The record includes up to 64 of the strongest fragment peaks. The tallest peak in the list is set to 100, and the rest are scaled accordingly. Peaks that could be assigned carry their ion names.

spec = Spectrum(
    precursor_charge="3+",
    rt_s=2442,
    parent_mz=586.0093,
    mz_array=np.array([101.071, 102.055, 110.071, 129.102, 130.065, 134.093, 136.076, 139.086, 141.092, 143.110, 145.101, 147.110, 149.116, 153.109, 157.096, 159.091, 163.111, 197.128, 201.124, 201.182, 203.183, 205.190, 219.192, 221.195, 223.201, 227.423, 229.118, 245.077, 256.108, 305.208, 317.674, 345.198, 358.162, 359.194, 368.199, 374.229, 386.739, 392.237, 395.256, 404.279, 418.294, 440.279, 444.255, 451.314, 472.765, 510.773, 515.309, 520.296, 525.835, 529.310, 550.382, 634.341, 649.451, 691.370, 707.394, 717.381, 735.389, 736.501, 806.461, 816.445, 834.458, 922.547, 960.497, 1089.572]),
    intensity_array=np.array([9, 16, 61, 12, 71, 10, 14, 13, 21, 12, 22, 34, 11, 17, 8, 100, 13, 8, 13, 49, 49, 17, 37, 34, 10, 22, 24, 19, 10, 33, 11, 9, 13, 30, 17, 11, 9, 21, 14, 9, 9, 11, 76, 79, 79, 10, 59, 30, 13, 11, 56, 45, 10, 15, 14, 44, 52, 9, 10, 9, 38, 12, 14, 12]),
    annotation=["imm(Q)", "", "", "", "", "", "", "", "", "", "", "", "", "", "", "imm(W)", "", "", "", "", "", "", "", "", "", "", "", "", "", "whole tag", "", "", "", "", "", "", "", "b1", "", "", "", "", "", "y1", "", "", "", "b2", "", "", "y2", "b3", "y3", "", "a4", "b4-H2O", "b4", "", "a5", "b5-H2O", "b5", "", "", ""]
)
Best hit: [+304.2054]-SQNTVWSVVK[+304.2054]
Certainty: almost certain, 99%
Modifications: an iTRAQ 8-plex tag on the N-terminus and an iTRAQ 8-plex tag on K10 | Formula: C65[13C]14H130N20[15N]2O22 | Calculated monoisotopic mass: 1755.0140 Da | Matched intensity: 34% | Bonds covered: 8 of 9 | From protein: Mitochondrial ornithine transporter 1 (SLC25A15, A0A452FVH1) | Position in protein: 149-158 | Taxon: Capra hircus | Neutral mass: 1755.006 Da

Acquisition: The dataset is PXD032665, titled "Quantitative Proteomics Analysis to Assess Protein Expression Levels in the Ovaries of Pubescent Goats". The analysed material came from Capra hircus. Sample conditions: strain: Anhui white goat; material: ovary; itraq mix: prepubertal and pubertal ovaries. The protein sample was treated with trypsin for digestion. What were the spectra measured on? Q Exactive HF.